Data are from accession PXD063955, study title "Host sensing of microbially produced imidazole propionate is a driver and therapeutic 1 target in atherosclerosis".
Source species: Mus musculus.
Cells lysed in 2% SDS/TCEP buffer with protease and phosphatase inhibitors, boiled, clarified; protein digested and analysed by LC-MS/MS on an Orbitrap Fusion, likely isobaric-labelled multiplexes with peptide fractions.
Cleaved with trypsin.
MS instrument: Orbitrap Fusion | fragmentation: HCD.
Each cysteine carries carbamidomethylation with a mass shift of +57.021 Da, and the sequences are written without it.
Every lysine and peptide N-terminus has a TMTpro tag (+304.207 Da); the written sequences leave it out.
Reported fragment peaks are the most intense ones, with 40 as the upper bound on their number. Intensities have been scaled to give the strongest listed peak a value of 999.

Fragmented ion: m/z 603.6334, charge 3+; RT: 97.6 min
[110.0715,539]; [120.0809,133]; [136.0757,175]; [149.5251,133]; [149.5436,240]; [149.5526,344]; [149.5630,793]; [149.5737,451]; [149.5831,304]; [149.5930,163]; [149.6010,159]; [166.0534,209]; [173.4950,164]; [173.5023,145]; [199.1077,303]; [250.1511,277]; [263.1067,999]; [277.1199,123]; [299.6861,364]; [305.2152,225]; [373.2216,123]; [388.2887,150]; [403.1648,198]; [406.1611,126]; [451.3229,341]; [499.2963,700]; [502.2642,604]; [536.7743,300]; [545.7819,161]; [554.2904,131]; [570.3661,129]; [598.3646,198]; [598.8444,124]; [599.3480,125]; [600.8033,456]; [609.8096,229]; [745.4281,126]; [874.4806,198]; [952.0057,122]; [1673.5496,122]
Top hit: GHVFEESQVAGTPM[Oxidation]
P(correct): 98%
Mods: oxidation on M14
Molecular formula: C72[13C]7H122N18[15N]2O26S
Calculated mass: 1807.8735 Da
Error: +2.7 ppm
Explained intensity: 62%
Cleavages seen: 9 of 13
Specificity: one end was not made by the enzyme
Interpreted peaks:
[110.0715,539] immonium H; [120.0809,133] immonium F; [136.0757,175] ?; [149.5251,133] ?; [149.5436,240] ?; [149.5526,344] ?; [149.5630,793] ?; [149.5737,451] ?; [149.5831,304] ?; [149.5930,163] ?; [149.6010,159] ?; [166.0534,209] y1+; [173.4950,164] ?; [173.5023,145] ?; [199.1077,303] y2-CH4SO+; [250.1511,277] b2++; [263.1067,999] y2+; [277.1199,123] internal FE; [299.6861,364] b3++; [305.2152,225] cleaved tag; [373.2216,123] b4++; [388.2887,150] ?; [403.1648,198] y4-H2O+; [406.1611,126] internal FEE; [451.3229,341] ?; [499.2963,700] b2+; [502.2642,604] b6++; [536.7743,300] b7-H2O++; [545.7819,161] b7++; [554.2904,131] ?; [570.3661,129] a3+; [598.3646,198] b3+; [598.8444,124] ?; [599.3480,125] ?; [600.8033,456] b8-H2O++; [609.8096,229] b8++; [745.4281,126] b4+; [874.4806,198] b5+; [952.0057,122] ?; [1673.5496,122] ?